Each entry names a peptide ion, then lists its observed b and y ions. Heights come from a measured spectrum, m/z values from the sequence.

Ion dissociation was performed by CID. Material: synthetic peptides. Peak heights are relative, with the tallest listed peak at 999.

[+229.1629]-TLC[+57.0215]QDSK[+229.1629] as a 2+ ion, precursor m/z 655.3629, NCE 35
331.218 100 b1+
376.276 110 y1+
433.716 20 y5++
444.302 140 b2+
463.308 999 y2+
490.258 30 y6++
578.335 140 y3+
604.333 120 b3+
706.393 90 y4+
732.391 80 b4+
847.418 989 b5+
866.424 230 y5+
934.450 50 b6+
979.508 160 y6+

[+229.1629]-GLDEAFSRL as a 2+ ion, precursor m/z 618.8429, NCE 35
287.192 40 b1+
288.203 10 y2+
375.235 20 y3+
400.276 50 b2+
475.751 20 y8++
515.303 999 b3+
522.303 30 y4+
553.296 450 b8++
593.341 320 y5+
644.345 270 b4+
715.382 250 b5+
722.383 779 y6+
837.410 70 y7+
862.451 210 b6+
949.483 80 b7+
950.494 70 y8+

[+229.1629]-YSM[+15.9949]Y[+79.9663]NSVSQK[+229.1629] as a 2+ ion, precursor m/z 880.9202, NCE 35
376.276 539 y1+
393.234 629 b1+
480.266 250 b2+
504.334 300 y2+
591.366 999 y3+
627.301 100 b3+
684.807 30 y9++
690.435 190 y4+
777.467 350 y5+
870.331 20 b4+
891.510 120 y6+
984.374 190 b5+
1071.406 70 b6+
1134.539 180 y7+
1170.474 190 b7+
1257.506 30 b8+
1281.575 180 y8+
1368.607 490 y9+
1385.565 190 b9+

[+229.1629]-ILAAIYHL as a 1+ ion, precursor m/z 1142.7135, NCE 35
343.254 40 b1+
432.224 10 y3+
456.338 110 b2+
527.375 250 b3+
598.413 589 b4+
616.345 30 y5+
687.382 40 y6+
711.497 929 b5+
800.466 90 y7+
874.560 999 b6+
1011.619 739 b7+

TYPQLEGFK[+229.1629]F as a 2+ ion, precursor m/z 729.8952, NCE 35
523.344 40 y2+
597.840 999 y8++
603.314 20 b5+
647.356 140 b9++
670.413 20 y3+
679.371 50 y9++
856.477 40 y5+
936.446 10 b8+
969.561 30 y6+
1194.672 20 y8+

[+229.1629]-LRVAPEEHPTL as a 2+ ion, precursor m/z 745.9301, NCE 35
233.150 20 y2+
330.202 210 y3+
343.254 40 b1+
448.282 50 b6++
467.261 40 y4+
499.355 30 b2+
512.803 220 b7++
581.333 999 b8++
596.304 70 y5+
598.424 30 b3+
629.859 180 b9++
669.461 150 b4+
680.383 330 b10++
725.346 20 y6+
822.399 100 y7+
893.436 20 y8+
895.556 250 b6+
992.505 10 y9+
1024.599 380 b7+
1148.606 40 y10+
1161.658 809 b8+

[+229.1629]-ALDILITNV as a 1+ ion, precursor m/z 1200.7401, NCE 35
414.291 40 b2+
529.318 470 b3+
642.402 360 b4+
755.486 819 b5+
868.570 999 b6+
969.618 410 b7+
1083.661 340 b8+

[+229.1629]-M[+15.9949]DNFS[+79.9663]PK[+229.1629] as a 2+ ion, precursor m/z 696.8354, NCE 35
376.276 90 y1+
377.206 40 b1+
473.328 999 y2+
492.233 90 b2+
508.736 20 y6++
606.275 70 b3+
640.327 80 y3+
753.344 20 b4+
787.395 20 y4+
901.438 60 y5+
920.342 20 b5+
1016.465 10 y6+
1017.395 10 b6+

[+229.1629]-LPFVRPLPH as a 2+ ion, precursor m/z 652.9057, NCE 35
253.130 50 y2+
310.187 20 y5++
343.254 470 b1+
359.722 10 y6++
421.776 30 b5++
440.307 10 b2+
463.266 30 y4+
470.303 30 b6++
481.782 80 y8++
526.845 80 b7++
575.371 60 b8++
587.375 669 b3+
619.367 30 y5+
686.444 40 b4+
718.436 30 y6+
842.545 40 b5+
865.504 20 y7+
962.557 999 y8+
1052.682 30 b7+
1149.735 150 b8+

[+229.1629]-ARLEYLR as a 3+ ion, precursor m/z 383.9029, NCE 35
175.119 329 y1+
226.137 27 y3++
229.158 329 b2++
285.700 55 b3++
288.203 219 y2+
301.207 96 b1+
347.200 27 y5++
350.221 753 b4++
425.251 41 y6++
431.753 671 b5++
451.266 766 y3+
457.308 14 b2+
488.295 999 b6++
580.309 233 y4+
693.393 123 y5+
862.498 55 b5+

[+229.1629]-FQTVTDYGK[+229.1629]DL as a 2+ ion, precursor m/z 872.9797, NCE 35
377.239 80 b1+
505.297 110 b2+
604.387 30 y3+
606.345 100 b3+
661.408 110 y4+
684.864 10 y10++
705.413 120 b4+
749.919 190 b9++
806.461 110 b5+
807.432 999 b10++
824.472 629 y5+
921.488 569 b6+
939.498 70 y6+
1040.546 200 y7+
1084.551 50 b7+
1139.615 80 y8+
1141.573 20 b8+
1240.662 110 y9+
1368.721 80 y10+

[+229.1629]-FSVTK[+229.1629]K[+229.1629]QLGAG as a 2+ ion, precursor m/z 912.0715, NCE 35
377.239 70 b1+
464.271 70 b2+
511.326 10 b5++
563.339 80 b3+
580.382 30 y7++
630.906 40 y8++
664.387 40 b4+
680.440 40 y9++
689.955 330 b6++
723.956 150 y10++
753.984 999 b7++
802.498 130 y6+
810.526 729 b8++
839.037 649 b9++
874.556 569 b10++
1021.645 70 b5+
1159.756 80 y7+
1260.804 170 y8+
1359.872 50 y9+
1378.903 20 b6+
1446.904 120 y10+

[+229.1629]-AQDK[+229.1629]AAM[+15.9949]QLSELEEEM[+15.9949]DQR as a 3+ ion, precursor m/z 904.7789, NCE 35
303.178 545 y2+
486.798 91 b5++
522.316 182 b6++
544.293 454 b3+
595.834 91 b7++
659.863 272 b8++
694.282 91 y5+
716.405 363 b9++
759.921 182 b10++
823.325 182 y6+
824.442 454 b11++
880.984 272 b12++
945.506 363 b13++
952.368 91 y7+
1010.027 272 b14++
1043.625 91 b6+
1065.452 182 y8+
1074.548 182 b15++
1085.022 363 y16++
1142.535 91 y17++
1205.580 999 b17++
1206.565 272 y18++
1281.526 182 y10+